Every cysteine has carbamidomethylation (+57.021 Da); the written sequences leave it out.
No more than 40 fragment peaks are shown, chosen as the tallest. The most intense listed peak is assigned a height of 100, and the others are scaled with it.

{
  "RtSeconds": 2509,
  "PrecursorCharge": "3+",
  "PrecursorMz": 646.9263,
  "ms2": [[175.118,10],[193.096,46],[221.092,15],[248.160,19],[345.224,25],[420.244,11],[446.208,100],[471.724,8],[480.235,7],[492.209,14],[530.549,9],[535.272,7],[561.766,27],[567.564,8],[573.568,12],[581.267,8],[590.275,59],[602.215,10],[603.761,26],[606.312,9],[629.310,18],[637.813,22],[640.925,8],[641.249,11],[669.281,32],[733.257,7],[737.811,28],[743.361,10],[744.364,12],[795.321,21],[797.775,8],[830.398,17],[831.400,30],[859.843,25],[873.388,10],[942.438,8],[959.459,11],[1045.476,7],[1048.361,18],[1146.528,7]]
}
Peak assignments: 175.118 is y1 +R, 345.224 is y3 +IG, 446.208 is y7^2+, 603.761 is y10^2+ +AED, 669.281 is y11^2+ +M, 737.811 is y12^2+ +H, 795.321 is y13^2+ +D, 530.549 is y13^3+, 859.843 is y14^2+ +E, 573.568 is y14^3+, 221.092 is b2 +GY, 602.215 is b5 +EDH, 733.257 is b6 +M, 1048.361 is b9 +AED, 797.775 is b13^2+, 873.388 is y7-H2O, 193.096 is a2, 640.925 is p-H2O^3+, 641.249 is p-NH3^3+
Top hit: GYEDHMAEDCRDDIGR (0.99)
Mass error: -3.2 ppm | Intensity explained: 57% | Backbone bonds with an ion: 8 of 15 | Species: Cricetulus griseus | Termini: one end was not made by the enzyme | Residues the ladder does not order: G1-Y2, A7-D9, C10-D13, I14-G15

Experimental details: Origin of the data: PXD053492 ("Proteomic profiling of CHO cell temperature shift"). The sample material stems from Cricetulus griseus. Sample conditions: strain: CHO-K1 (monoclonal antibody producing); material: cells; medium: SFM-II; treatment: 37 °C (no shift). Digestion of the proteins employed trypsin. MS/MS on Orbitrap Eclipse, fragmentation by HCD.